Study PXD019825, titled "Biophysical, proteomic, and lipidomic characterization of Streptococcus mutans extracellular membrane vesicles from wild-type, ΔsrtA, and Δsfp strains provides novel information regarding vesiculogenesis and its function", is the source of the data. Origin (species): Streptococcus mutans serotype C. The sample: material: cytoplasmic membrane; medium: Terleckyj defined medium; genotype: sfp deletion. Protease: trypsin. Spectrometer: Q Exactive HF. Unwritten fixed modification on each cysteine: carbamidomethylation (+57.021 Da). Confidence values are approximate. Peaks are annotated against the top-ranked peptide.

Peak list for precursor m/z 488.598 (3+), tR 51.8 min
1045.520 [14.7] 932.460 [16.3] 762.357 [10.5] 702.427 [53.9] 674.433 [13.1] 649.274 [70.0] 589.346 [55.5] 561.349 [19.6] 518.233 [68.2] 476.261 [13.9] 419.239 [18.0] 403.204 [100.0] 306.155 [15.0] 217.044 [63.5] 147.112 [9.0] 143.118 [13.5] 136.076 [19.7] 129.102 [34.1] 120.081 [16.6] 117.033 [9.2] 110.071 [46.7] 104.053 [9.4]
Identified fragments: 403.204 y(4); 649.274 y(6); 518.233 y(5); 589.346 b(6); 702.427 b(7); 110.071 immonium H; 561.349 a(6); 419.239 b(4); 932.460 y(9); 306.155 int. PAH; 476.261 int. PAHIG; 674.433 a(7); 762.357 y(7); 104.053 immonium M
Putative IDs: {"IPAHIGIIMDGNGR": "firm"}
Chemical formula: C63H106N20O18S
Theoretical neutral mass: 1462.7715 Da
Explained intensity: 74%
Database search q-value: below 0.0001